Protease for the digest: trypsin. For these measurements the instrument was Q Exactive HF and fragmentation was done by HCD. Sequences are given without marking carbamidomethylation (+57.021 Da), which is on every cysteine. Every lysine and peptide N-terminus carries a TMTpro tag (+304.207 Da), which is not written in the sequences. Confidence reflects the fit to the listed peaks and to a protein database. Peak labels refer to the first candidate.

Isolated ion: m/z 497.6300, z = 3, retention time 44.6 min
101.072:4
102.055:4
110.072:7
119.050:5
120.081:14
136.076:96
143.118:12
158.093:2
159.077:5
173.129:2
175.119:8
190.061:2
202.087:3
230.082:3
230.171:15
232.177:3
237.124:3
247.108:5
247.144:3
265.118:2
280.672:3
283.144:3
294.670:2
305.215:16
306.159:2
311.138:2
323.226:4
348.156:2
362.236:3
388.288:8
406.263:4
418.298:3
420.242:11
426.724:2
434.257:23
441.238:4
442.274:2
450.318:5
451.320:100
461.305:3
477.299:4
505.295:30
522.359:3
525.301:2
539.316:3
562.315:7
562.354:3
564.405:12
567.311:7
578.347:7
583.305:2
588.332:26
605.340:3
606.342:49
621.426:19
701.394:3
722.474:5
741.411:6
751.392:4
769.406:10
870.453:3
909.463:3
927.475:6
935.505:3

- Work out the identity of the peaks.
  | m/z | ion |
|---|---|
| 102.055 | immonium E |
| 136.076 | immonium Y |
| 159.077 | int(TG) |
| 237.124 | int(TY-CO) |
| 247.108 | int(TY-H2O) |
| 265.118 | int(TY) |
| 305.215 | whole tag |
| 406.263 | a1 |
| 434.257 | b1 |
| 451.320 | y1 |
| 477.299 | a2 |
| 505.295 | b2 |
| 564.405 | y2 |
| 578.347 | a3 |
| 588.332 | b3-H2O |
| 606.342 | b3 |
| 621.426 | y3 |
| 722.474 | y4 |
| 741.411 | a4 |
| 751.392 | b4-H2O |
| 769.406 | b4 |
| 870.453 | b5 |
| 909.463 | b6-H2O |
| 927.475 | b6 |

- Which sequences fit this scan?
  EATYTGIK - 99%

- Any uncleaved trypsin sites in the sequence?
  No missed sites.

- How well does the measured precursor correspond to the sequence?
  The computed m/z is 497.6285; the error is therefore +3.0 ppm.

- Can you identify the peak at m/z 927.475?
  m/z 927.475 is identified as b6, representing the first 6 residues (EATYTG), charge 1+.